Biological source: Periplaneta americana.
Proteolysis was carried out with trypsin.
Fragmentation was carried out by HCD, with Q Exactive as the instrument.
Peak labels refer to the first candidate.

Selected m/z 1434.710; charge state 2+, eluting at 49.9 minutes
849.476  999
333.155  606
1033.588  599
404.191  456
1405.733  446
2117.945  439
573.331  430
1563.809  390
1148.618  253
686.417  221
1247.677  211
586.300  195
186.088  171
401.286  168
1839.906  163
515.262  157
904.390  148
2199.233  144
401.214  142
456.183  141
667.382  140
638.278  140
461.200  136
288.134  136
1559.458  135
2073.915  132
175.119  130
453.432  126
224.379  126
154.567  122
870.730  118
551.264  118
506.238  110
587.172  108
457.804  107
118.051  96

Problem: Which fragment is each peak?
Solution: {"175.119": "y1", "186.088": "b2", "333.155": "b3", "401.286": "y3", "404.191": "b4", "551.264": "b5", "573.331": "y5", "686.417": "y6", "849.476": "y7", "1033.588": "y9", "1148.618": "y10", "1247.677": "y11", "1563.809": "y15"}

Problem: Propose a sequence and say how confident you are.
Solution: ANFAFSIYDFEGTGTVDAIYLGDILR
Confidence: very high
Competing matches: -

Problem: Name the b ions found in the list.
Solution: b2, b3, b4 and b5.

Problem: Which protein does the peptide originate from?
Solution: Myosin light chain alkali (G8XWV3), residues 13 to 38.